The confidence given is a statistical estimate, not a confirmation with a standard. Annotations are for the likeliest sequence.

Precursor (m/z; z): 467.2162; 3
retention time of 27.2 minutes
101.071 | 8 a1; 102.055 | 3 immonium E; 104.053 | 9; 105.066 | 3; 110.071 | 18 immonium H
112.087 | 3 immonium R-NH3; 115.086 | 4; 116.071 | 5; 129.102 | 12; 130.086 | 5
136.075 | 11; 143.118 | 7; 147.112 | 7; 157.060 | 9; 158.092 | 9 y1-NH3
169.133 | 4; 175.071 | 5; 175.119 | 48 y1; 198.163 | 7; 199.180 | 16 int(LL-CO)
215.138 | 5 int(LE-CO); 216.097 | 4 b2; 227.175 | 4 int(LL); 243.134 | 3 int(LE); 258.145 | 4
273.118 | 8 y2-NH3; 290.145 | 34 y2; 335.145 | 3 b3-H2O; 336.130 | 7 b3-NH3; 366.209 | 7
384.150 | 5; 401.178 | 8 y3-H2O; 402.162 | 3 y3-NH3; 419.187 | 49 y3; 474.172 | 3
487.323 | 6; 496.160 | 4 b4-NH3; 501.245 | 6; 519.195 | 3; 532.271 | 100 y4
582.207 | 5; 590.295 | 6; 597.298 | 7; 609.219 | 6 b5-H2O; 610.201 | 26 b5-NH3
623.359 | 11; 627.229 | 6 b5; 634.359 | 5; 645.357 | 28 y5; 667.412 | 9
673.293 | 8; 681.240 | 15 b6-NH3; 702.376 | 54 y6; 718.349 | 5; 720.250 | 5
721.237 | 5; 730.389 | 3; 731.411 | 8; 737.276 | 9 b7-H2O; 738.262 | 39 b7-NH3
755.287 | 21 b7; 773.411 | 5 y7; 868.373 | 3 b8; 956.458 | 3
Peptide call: QSHC[Carbamidomethyl]NAGLLEDR
Confidence: 0.99
Other possibilities: none close
Modified residues: carbamidomethylation on C4; Monoisotopic mass: 1398.6310 Da; Error: -3.0 ppm; Share of listed intensity explained: 73%; Cleavages seen: 8 of 11; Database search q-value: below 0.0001; Organism: Schistosoma mansoni; Observed mass: 1398.627 Da

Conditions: Sample species: Schistosoma mansoni. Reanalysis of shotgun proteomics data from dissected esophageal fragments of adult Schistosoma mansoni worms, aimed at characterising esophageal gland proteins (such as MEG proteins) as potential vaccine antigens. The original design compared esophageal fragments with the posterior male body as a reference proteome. The protease used was trypsin. The mass spectrometer was Q Exactive HF.